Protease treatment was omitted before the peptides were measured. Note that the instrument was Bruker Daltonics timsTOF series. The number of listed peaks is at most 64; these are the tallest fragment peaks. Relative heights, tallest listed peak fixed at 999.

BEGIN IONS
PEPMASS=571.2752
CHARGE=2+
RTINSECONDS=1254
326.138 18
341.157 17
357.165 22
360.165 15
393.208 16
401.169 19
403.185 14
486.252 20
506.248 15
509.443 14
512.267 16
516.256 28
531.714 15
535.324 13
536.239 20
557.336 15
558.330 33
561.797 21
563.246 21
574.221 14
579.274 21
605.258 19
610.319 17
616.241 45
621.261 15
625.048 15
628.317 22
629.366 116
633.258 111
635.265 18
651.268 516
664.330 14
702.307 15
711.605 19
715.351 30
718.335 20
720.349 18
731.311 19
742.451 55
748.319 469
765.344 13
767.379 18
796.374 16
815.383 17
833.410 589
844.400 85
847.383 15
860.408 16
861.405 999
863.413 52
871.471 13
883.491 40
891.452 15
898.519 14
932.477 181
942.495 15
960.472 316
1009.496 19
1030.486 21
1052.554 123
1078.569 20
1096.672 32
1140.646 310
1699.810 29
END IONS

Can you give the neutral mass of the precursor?
Evaluating 2 × (m/z − 1.00728) gives 1140.536 Da.

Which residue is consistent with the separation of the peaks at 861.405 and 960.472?
Difference 99.067, in line with valine (V) (residue mass 99.068).

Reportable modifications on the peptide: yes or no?
None to report.

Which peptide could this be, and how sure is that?
SYREDPIVY
Assignment confidence: 99%

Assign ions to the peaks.
326.138: b5++
401.169: internal RED
536.239: b4
633.258: b5-H2O
651.268: b5
748.319: b6
833.410: a7
861.405: b7
891.452: y7
932.477: a8
960.472: b8